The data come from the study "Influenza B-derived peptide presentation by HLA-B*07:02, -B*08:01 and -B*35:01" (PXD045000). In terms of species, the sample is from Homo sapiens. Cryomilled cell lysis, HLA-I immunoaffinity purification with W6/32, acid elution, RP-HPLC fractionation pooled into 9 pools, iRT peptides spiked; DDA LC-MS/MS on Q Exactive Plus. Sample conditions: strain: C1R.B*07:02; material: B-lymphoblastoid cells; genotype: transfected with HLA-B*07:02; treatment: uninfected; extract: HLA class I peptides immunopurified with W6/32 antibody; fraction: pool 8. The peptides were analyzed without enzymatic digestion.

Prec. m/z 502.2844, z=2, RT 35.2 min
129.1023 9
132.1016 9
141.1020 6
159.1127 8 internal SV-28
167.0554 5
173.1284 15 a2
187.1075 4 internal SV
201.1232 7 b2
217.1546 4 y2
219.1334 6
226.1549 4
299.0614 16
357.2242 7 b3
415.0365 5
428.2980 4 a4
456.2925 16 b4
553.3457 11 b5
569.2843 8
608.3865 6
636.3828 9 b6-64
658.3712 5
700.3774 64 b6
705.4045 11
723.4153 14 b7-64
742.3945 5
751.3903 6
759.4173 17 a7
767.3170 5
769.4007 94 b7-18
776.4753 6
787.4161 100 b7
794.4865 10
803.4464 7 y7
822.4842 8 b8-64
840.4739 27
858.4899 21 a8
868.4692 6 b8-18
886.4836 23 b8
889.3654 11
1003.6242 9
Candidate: TVRVPM[+15.9949]SVV
Estimated confidence: 99%
Chemical formula: C43H78N12O13S
Intensity explained: 72%
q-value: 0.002
Source protein: Large ribosomal subunit protein bL9m (MRPL9, Q9BYD2)
Residues: 230-238
Stretches of unproven order: T1-V2